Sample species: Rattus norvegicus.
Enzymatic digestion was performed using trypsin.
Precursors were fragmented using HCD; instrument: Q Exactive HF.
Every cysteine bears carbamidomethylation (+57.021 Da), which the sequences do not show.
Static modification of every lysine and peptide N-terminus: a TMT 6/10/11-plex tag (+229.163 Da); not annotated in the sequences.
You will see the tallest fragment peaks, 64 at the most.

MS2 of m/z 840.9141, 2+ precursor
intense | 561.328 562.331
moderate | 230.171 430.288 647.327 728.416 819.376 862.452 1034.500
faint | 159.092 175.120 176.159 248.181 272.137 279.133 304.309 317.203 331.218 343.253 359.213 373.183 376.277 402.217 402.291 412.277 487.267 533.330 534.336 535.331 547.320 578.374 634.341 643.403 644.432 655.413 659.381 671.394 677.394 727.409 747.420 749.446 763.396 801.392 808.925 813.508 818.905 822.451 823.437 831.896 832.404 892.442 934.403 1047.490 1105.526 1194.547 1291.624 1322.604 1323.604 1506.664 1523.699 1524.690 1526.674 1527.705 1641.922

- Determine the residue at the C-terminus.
  Arginine, i.e. R.

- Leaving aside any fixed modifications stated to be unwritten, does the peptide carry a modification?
  Nope.

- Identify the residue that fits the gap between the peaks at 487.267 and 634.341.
  Between the peaks lies a gap of 147.074, matching phenylalanine (F), for which the residue mass is 147.068.

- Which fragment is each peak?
  y1	175.120
y5	647.327
y7	819.376
y8	934.403
y9	1047.490
y10	1194.547
y11	1322.604
b1	359.213
b2	487.267
b3	634.341
b4	747.420
b5	862.452
b7	1034.500
b8	1105.526
b9	1291.624
y2-NH3	272.137
y3-NH3	373.183
a1	331.218
parent-H2O²⁺	831.896
parent-NH3²⁺	832.404
Imm-W	159.092
tag ion	230.171
y11 M+1	1323.604

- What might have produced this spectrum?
  EQFLDGDAWTNR
Certainty: confident, 99%